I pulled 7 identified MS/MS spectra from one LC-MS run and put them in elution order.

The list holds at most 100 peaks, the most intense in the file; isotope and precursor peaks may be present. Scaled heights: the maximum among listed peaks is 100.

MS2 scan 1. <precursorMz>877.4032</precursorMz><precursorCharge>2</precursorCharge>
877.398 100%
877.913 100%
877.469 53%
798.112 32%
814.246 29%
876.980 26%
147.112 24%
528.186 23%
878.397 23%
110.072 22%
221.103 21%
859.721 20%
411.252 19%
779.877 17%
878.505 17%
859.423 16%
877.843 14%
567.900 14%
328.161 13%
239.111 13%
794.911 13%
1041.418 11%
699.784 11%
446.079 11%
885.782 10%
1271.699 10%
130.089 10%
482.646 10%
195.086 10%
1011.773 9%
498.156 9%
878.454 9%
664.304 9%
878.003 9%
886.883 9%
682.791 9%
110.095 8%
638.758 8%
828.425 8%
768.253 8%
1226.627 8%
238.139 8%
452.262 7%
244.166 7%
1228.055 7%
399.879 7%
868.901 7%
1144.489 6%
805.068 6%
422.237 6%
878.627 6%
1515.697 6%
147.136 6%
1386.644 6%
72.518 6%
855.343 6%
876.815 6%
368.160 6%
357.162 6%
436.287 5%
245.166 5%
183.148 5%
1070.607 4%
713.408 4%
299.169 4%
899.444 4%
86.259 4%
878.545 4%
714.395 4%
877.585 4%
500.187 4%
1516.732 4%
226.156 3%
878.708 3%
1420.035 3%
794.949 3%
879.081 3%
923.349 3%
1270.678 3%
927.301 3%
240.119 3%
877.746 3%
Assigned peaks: y1 = 147.112, y2 = 244.166, y6 = 713.408, y7 = 828.425, y11 = 1226.627, y12 = 1386.644, y13 = 1515.697, b2 = 239.111, b3 = 368.160, b4 = 528.186, b7 = 855.343, b9 = 1041.418, y1-NH3 = 130.089, y2-H2O = 226.156, b2-H2O = 221.103, parent-NH3(2+) = 868.901, imm. H = 110.072
Rank 1: THEC[Carbamidomethyl]PMVADPC[Carbamidomethyl]VLPK (prob. 0.99)
Molecular formula: C74H120N20O23S3
Mass error: -4.5 ppm
Share of listed intensity explained: 19%
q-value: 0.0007
Observed mass: 1752.792 Da

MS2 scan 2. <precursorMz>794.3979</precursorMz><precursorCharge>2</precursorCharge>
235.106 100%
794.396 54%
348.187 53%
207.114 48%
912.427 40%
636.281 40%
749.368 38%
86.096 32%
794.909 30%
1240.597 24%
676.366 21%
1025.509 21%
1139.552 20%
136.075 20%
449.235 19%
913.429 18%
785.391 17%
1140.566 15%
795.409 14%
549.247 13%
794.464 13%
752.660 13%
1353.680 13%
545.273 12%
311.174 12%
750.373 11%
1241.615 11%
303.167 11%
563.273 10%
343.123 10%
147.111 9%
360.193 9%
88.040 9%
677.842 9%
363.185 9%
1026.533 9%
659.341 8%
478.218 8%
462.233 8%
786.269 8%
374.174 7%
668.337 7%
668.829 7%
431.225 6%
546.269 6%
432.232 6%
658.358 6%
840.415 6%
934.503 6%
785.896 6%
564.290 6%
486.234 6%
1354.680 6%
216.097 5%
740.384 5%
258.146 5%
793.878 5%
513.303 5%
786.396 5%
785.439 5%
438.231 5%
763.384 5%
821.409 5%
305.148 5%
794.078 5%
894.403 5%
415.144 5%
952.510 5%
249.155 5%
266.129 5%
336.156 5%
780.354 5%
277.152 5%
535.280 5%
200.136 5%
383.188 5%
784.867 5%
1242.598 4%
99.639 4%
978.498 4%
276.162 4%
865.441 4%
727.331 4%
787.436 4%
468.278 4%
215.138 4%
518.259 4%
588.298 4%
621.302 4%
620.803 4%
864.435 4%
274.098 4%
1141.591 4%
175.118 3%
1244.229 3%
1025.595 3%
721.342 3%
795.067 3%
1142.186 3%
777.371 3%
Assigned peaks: y1 = 147.111, y3 = 363.185, y4 = 478.218, y5 = 549.247, y6 = 636.281, y7 = 749.368, y8 = 912.427, y9 = 1025.509, y10 = 1139.552, y11 = 1240.597, y11(2+) = 620.803, y12 = 1353.680, b2 = 235.106, b3 = 348.187, b4 = 449.235, b5 = 563.273, b6 = 676.366, b8 = 952.510, y2-H2O = 258.146, y12-H2O(2+) = 668.337, y12-NH3(2+) = 668.829, b4-H2O = 431.225, b5-H2O = 545.273, b6-H2O = 658.358, b6-NH3 = 659.341, b7-H2O = 821.409, b8-H2O = 934.503, a2 = 207.114, parent-H2O(2+) = 785.391, parent(2+) = 794.396, internal LT = 215.138, internal TN = 216.097, internal YL = 277.152, imm. L/I = 86.096, imm. D = 88.040, imm. Y = 136.075, y11(2+) iso1 = 621.302, y7 iso1 = 750.373, parent-H2O(2+) iso1 = 785.896, parent-H2O(2+) iso2 = 786.396, y8 iso1 = 913.429, y12 iso1 = 1354.680
Rank 1: AYLTNLYLSADSEK (prob. 0.99)
Molecular formula: C71H110N16O25
Mass error: -1.0 ppm
Share of listed intensity explained: 67%
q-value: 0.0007
Observed mass: 1586.781 Da

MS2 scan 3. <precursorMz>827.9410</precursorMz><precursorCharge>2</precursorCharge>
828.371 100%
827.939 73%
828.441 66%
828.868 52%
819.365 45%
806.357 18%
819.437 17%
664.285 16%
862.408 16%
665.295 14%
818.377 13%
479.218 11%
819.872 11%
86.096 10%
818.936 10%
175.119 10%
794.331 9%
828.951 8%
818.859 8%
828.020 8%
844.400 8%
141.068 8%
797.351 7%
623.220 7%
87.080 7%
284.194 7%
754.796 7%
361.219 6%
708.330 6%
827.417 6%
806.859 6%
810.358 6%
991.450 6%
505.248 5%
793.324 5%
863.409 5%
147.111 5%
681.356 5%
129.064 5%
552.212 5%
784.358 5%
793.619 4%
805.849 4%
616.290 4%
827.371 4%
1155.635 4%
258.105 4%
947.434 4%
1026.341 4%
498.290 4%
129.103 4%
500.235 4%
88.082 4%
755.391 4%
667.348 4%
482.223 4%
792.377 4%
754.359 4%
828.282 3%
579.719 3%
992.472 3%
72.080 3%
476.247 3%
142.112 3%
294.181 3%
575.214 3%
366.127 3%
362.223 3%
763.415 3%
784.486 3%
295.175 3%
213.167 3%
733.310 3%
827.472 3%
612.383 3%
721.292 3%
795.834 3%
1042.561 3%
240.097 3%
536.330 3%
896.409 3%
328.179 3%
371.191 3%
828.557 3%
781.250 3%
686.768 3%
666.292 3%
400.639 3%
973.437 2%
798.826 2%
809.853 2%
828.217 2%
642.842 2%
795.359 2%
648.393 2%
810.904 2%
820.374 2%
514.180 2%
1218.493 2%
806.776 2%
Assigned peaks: y1 = 147.111, y2 = 294.181, y5 = 648.393, y8 = 1042.561, y9 = 1155.635, y10(2+) = 642.842, y12(2+) = 763.415, b2 = 258.105, b3 = 371.191, b4 = 500.235, b11(2+) = 681.356, y1-H2O = 129.103, b2-H2O = 240.097, b4-H2O = 482.223, b10-NH3(2+) = 616.290, parent-H2O(2+) = 818.936, parent-NH3(2+) = 819.437, parent(2+) = 827.939, imm. L/I = 86.096
Rank 1: EQLELHQELQLFK (prob. 0.99)
Molecular formula: C75H119N19O23
Mass error: -3.1 ppm
Share of listed intensity explained: 20%
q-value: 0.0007
Observed mass: 1653.867 Da

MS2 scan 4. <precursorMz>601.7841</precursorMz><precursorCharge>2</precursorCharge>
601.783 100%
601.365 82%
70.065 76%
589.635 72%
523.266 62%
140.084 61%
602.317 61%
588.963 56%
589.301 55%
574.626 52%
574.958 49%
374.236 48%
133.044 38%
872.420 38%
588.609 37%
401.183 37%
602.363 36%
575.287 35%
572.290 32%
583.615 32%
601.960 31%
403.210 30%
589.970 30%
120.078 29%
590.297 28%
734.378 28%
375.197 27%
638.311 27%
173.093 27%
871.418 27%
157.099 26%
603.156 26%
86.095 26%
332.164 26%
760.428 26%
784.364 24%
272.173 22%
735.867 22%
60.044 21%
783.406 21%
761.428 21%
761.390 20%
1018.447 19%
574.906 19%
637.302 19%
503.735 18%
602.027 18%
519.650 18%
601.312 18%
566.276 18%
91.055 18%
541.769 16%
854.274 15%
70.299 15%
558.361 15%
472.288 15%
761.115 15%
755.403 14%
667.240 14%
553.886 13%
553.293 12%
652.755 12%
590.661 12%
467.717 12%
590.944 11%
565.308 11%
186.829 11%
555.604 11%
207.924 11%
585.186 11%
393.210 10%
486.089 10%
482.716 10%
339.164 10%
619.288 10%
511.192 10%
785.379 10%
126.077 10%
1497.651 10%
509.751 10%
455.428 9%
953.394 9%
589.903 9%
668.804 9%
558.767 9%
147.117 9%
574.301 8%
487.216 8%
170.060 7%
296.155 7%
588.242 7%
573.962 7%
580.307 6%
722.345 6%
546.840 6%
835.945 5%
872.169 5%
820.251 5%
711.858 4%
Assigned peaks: y2 = 272.173, y3 = 403.210, y4 = 566.276, y7 = 871.418, y8(2+) = 509.751, b3 = 332.164, b6 = 637.302, b4-H2O = 401.183, b6-H2O = 619.288, a1 = 60.044, a2 = 157.099, imm. P = 70.065, imm. F = 120.078
Rank 1: SPFSFAYMPR (prob. 0.98)
Molecular formula: C57H79N13O14S
Mass error: -4.5 ppm
Share of listed intensity explained: 15%
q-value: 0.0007
Observed mass: 1201.554 Da

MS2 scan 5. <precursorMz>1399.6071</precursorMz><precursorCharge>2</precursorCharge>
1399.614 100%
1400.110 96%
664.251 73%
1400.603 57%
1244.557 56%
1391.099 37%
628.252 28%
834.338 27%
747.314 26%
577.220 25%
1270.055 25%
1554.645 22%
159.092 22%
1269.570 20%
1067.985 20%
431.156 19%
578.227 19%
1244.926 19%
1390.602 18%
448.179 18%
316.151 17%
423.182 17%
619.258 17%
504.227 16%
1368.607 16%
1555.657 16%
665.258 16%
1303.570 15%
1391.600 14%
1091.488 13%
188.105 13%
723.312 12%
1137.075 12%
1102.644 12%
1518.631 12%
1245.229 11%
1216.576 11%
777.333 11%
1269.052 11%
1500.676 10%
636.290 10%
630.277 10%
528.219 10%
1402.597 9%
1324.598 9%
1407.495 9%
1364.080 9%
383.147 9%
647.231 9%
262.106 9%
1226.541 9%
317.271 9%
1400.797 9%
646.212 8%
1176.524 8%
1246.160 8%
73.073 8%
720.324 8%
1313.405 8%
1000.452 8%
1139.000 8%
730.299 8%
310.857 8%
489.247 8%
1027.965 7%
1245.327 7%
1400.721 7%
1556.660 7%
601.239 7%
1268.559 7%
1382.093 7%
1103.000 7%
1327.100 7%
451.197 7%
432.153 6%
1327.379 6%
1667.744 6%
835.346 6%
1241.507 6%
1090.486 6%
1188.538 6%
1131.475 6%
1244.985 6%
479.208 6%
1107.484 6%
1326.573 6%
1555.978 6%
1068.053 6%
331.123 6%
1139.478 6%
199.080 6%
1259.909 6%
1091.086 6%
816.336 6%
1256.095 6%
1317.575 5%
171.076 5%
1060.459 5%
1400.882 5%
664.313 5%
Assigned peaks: y2 = 262.106, y3 = 448.179, y4 = 577.220, y5 = 664.251, y6 = 777.333, y13 = 1554.645, y14 = 1667.744, y19(2+) = 1090.486, b5 = 504.227, b6 = 619.258, b7 = 747.314, b8 = 834.338, b11 = 1131.475, b12 = 1244.557, b20(2+) = 1067.985, y3-NH3 = 431.156, y5-NH3 = 647.231, y20-H2O(2+) = 1139.000, y20-NH3(2+) = 1139.478, b6-H2O = 601.239, b8-H2O = 816.336, b12-H2O = 1226.541, b13-NH3 = 1324.598, b21-NH3(2+) = 1103.000, b24-NH3(2+) = 1317.575, parent-H2O(2+) = 1390.602, parent-NH3(2+) = 1391.099, parent(2+) = 1399.614, internal SLD = 316.151, internal DQS = 331.123, imm. W = 159.092, y4 iso1 = 578.227, y5 iso1 = 665.258, b8 iso1 = 835.346, parent-NH3(2+) iso1 = 1391.600, parent(2+) iso1 = 1400.110, parent(2+) iso2 = 1400.603, y13 iso1 = 1555.657, y13 iso2 = 1556.660
Rank 1: DSTSLDQSPAEIPAHEEDVLSEWNE (prob. 0.99)
Molecular formula: C118H176N30O49
Mass error: -7.4 ppm
Share of listed intensity explained: 60%
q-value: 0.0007
Observed mass: 2797.200 Da

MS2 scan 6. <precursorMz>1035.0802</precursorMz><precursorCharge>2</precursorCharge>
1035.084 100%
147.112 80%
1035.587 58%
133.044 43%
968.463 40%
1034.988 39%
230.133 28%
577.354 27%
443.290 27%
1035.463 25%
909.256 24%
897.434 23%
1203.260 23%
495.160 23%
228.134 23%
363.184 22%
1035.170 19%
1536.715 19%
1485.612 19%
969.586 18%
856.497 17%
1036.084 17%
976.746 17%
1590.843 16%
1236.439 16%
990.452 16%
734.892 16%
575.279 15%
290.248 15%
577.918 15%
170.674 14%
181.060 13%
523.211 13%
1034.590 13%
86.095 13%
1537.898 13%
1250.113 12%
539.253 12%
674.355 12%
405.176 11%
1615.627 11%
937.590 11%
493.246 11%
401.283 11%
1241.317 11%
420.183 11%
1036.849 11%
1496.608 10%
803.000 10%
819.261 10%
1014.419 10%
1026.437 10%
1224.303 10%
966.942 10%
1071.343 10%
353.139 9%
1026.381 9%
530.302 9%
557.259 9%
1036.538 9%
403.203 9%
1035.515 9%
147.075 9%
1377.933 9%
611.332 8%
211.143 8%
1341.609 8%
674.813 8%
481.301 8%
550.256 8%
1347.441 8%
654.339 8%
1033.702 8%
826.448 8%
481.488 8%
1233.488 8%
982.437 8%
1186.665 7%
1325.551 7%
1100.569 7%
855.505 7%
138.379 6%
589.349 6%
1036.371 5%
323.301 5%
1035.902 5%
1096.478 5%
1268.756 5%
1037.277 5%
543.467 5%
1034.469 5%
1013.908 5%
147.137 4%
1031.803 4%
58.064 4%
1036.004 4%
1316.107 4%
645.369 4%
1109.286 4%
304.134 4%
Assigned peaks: y1 = 147.112, y4 = 530.302, y7 = 856.497, y8 = 969.586, b3 = 304.134, b4 = 403.203, b6 = 575.279, b7 = 674.355, b11 = 1100.569, imm. L/I = 86.095
Rank 1: TAMVTAVQLGQINLVFVHK (prob. 0.90)
Molecular formula: C94H157N25O25S
Mass error: -2.2 ppm
Share of listed intensity explained: 13%
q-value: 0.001
Observed mass: 2068.146 Da

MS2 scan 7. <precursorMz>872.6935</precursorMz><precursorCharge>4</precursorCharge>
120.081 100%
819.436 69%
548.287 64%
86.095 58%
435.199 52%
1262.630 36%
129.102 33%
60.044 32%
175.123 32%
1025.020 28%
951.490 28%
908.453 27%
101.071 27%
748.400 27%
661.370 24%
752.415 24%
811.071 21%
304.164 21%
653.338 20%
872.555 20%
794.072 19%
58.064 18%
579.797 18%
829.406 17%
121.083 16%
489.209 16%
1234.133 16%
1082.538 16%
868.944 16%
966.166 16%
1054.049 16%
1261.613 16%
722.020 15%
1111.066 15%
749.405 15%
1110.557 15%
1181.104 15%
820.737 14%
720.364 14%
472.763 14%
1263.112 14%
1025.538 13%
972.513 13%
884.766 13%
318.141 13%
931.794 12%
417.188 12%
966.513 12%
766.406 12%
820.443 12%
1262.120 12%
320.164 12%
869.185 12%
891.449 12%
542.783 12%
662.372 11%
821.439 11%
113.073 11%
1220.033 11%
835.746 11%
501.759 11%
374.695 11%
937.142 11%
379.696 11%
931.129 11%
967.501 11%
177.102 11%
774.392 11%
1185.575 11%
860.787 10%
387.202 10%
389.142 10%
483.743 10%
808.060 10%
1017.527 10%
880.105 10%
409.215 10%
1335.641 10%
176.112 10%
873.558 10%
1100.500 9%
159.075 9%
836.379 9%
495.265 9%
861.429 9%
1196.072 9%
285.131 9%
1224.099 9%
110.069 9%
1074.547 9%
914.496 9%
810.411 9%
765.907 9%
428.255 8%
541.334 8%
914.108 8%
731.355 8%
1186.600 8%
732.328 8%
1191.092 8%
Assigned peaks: y2 = 304.164, y3 = 435.199, y4 = 548.287, y5 = 661.370, y6 = 748.400, y7 = 819.436, y8 = 966.513, y10 = 1110.557, y15(2+) = 720.364, b4 = 428.255, b5 = 541.334, b9 = 972.513, b14(2+) = 765.907, b17(2+) = 951.490, b18(2+) = 1025.020, b22(3+) = 774.392, b25(2+) = 1261.613, b27(3+) = 914.108, y3-H2O = 417.188, y23-H2O(2+) = 1185.575, b23-NH3(2+) = 1181.104, b24-H2O(2+) = 1224.099, internal TG = 159.075, imm. S = 60.044, imm. L/I = 86.095, imm. Q = 101.071, imm. H = 110.069, imm. F = 120.081, imm. F iso1 = 121.083, y5 iso1 = 662.372, y6 iso1 = 749.405, b14(2+) iso1 = 766.406, y7 iso1 = 820.443, y7 iso2 = 821.439, b25(2+) iso1 = 1262.120
Rank 1: KLADLC[Carbamidomethyl]TGLQGFLIFHSFGGGTGSGFASLLMER (prob. 0.99)
Molecular formula: C157H243N41O45S2
Mass error: +0.6 ppm
Share of listed intensity explained: 47%
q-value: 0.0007
Observed mass: 3486.745 Da

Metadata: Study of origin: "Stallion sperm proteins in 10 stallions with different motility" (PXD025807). The specimen is from Equus caballus. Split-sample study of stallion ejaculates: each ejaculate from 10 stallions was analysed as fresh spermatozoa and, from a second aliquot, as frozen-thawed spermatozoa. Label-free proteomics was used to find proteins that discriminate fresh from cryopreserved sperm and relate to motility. For digestion, trypsin was used. Ion dissociation was performed by CID.